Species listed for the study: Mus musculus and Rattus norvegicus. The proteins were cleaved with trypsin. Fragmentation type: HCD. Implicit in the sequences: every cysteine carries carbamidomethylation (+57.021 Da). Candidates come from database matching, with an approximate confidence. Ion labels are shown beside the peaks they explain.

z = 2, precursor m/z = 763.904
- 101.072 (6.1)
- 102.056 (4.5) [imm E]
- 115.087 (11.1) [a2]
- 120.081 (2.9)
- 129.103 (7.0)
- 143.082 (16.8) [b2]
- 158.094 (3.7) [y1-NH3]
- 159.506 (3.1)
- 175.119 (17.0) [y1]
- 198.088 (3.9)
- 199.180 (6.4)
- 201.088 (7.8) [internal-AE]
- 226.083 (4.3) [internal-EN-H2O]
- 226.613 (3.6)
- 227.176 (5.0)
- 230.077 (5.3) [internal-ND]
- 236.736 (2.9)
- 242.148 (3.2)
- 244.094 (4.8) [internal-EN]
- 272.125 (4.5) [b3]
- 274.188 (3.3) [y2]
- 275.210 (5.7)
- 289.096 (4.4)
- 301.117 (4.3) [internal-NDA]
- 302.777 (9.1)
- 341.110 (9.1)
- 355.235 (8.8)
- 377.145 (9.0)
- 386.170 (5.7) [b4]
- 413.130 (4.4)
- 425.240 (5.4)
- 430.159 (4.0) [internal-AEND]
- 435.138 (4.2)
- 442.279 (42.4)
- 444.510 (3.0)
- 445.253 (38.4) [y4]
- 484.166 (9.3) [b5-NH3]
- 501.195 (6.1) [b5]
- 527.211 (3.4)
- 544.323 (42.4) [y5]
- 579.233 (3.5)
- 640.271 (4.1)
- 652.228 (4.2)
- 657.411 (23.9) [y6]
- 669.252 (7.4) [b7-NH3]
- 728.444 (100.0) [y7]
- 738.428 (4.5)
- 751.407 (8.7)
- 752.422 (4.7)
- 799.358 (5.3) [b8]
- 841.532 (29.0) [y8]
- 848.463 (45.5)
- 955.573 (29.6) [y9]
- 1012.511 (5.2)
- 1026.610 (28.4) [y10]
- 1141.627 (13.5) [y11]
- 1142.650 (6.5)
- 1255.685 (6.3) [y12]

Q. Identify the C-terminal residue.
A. Arginine, written R.

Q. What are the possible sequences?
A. AAENDANIAIVGNVR, probability 99%

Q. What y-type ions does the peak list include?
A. y1, y2, y4, y5, y6, y7, y8, y9, y10, y11 and y12.

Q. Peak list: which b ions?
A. b2, b3, b4, b5 and b8.

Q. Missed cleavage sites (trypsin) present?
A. There are none.

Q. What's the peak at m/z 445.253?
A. Ion y4 is the peak at m/z 445.253: the last 4 residues (GNVR), charge 1+.